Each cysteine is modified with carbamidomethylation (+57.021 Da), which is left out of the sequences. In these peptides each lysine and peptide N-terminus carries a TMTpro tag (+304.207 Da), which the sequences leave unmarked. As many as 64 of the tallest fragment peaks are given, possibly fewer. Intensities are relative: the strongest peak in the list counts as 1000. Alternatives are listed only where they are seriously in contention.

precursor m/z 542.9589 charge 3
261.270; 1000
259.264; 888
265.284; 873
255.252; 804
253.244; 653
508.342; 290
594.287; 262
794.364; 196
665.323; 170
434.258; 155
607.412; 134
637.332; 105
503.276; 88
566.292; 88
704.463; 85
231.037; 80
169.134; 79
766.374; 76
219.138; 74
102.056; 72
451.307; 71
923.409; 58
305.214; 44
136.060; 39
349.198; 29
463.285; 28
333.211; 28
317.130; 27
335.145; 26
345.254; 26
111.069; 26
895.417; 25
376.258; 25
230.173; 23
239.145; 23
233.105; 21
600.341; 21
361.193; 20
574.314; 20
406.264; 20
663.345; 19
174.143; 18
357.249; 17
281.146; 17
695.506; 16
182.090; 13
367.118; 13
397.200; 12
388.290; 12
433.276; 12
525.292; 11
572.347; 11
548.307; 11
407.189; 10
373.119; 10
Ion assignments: y_2 +GK = 508.342 | y_3 +V = 607.412 | y_4 +P = 704.463 | b_1 +E = 434.258 | b_2 +C = 594.287 | b_3 +A = 665.323 | b_4 +E = 794.364 | b_5 +E = 923.409 | a_1 = 406.264 | a_2 = 566.292 | a_3 = 637.332 | a_4 = 766.374 | a_5 = 895.417 | E immonium = 102.056 | intact tag = 305.214
Candidate: ECAEEPVGK
Reliability: confident
Other contenders: none found
Mods: only the fixed ones
Calculated mass: 1625.8580 Da
Precursor mass error: -1.9 ppm
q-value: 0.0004
Measured neutral mass: 1625.855 Da
Stretches of unproven order: G8-K9

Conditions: The sample under study is from Cricetulus griseus. Conditions of this sample: run type: fraction series; strain: CHO-K1 GS; material: cells; extract: tryptic peptides, high pH reversed-phase fraction; fraction: fraction 1. Protease used: trypsin. Source instrument: timsTOF Pro.